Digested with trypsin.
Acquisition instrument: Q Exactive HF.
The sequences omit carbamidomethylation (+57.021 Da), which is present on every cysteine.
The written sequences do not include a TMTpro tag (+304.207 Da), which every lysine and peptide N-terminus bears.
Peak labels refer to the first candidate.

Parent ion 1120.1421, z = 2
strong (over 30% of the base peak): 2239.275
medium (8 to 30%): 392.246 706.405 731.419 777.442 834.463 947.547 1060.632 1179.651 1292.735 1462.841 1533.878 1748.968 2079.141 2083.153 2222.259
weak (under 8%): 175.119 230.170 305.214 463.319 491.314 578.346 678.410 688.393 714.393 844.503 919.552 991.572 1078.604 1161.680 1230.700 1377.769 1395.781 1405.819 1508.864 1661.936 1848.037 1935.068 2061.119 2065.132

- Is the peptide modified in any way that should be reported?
  None.

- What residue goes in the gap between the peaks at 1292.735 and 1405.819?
  The residue matching the gap of 113.084 is leucine or isoleucine (L/I), residue mass 113.084.

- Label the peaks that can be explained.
  - 175.119: y1
- 731.419: y6
- 844.503: y7
- 991.572: y8
- 1078.604: y9
- 1179.651: y10
- 1292.735: y11
- 1405.819: y12
- 1462.841: y13
- 1533.878: y14
- 1661.936: y15
- 1748.968: y16
- 1848.037: y17
- 392.246: b1
- 491.314: b2
- 578.346: b3
- 706.405: b4
- 777.442: b5
- 834.463: b6
- 947.547: b7
- 1060.632: b8
- 1161.680: b9
- 1395.781: b11
- 1508.864: b12
- 714.393: y6-NH3
- 688.393: b4-H2O
- 1230.700: b10-H2O
- 1377.769: b11-H2O
- 1935.068: b16-NH3
- 463.319: a2
- 678.410: a4
- 919.552: a7
- 2239.275: prec
- 305.214: whole tag

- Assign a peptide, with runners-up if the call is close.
  SVSQAGLLTSFIPAQFLR
ID confidence: near certain, 99%

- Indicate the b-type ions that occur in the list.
  b1, b2, b3, b4, b5, b6, b7, b8, b9, b11 and b12.

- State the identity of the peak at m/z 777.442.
  The signal at m/z 777.442 corresponds to b5, namely the first 5 residues (SVSQA), charge 1+.

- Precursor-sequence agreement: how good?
  Using the theoretical m/z of 1120.1421, one obtains an error of 0.0 ppm.